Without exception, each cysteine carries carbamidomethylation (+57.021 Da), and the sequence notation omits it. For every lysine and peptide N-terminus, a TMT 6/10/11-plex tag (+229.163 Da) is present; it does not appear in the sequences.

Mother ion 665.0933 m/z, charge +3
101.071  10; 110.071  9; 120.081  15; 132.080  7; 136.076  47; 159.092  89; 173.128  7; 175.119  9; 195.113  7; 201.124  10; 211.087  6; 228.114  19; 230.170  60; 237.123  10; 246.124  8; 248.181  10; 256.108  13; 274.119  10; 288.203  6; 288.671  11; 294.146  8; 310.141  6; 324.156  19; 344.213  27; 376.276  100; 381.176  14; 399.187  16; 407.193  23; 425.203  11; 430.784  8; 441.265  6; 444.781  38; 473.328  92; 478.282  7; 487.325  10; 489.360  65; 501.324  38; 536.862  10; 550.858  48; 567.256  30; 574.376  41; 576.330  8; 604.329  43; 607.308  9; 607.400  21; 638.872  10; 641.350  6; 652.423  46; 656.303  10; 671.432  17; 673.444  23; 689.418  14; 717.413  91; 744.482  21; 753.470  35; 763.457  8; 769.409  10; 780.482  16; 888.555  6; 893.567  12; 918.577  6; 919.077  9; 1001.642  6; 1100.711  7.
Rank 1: TKAELVIQYLK - 0.99
PTMs: only the fixed ones
Molecular formula: C85[13C]12H164N17[15N]3O23
Calculated mass: 1992.2592 Da
Share of listed intensity explained: 38%
Backbone bonds with an ion: 7 of 10
Protein: Afamin (AFM, A0A8I3NCZ8)
Protein's organism: Canis lupus
Precursor neutral mass: 1992.258 Da
Assignments: y_1 at 376.28, y_2 at 489.36, cleaved tag at 230.17, b_6^2 at 550.86, Imm-Y at 136.08, y_3 at 652.42, b_5^2 at 501.32, b_4^2 at 444.78, b_7^2 at 607.40, b_8^2 at 671.43, y_4 at 780.48, y_5 at 893.57, Imm-Q at 101.07, y_4-17 at 763.46, b_6 at 1100.71, b_4 at 888.56, b_5 at 1001.64

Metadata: organism=Canis lupus. Sample conditions: material: serum. Proteins were digested with trypsin. Instrument = Q Exactive.